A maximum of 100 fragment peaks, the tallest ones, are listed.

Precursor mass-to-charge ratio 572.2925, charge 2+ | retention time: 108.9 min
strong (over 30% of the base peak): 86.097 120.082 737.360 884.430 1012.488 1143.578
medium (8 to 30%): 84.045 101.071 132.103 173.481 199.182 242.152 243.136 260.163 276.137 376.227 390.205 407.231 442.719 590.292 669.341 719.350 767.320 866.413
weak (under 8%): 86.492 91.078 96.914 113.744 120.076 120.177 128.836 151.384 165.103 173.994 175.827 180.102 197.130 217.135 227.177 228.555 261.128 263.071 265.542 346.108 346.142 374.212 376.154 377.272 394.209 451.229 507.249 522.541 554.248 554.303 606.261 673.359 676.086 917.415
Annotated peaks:
132.10,y1
260.16,y2
407.23,y3
554.30,y4
917.42,y7
227.18,b2
374.21,b3
590.29,b5
737.36,b6
884.43,b7
1012.49,b8
242.15,y2-18
243.14,y2-17
390.21,y3-17
673.36,b6-64
719.35,b6-18
866.41,b7-18
199.18,a2
1143.58,precursor
261.13,internal LM[Oxidation]
263.07,internal M[Oxidation]D
276.14,internal FQ
376.15,internal LM[Oxidation]D
84.05,imm. Q-17
86.10,imm. L/I
101.07,imm. Q
120.08,imm. F
ID: LLM[Oxidation]DTFFQI 99%
Calculated monoisotopic mass: 1142.5682 Da
Precursor error: +2.0 ppm
Matched intensity: 77%
Bonds covered: 6 of 8
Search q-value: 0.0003
Precursor neutral mass: 1142.570 Da

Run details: The specimen is from Homo sapiens. Recorded for this sample: run type: fraction series; strain: SK-N-MC expressing HLA-A*02:01; material: cells; health: Ewing sarcoma; treatment: untreated; extract: HLA class I peptides (bb7.2 immunoprecipitation); fraction: 5. No protease digestion was performed before the peptides were measured. The instrument was Orbitrap Fusion.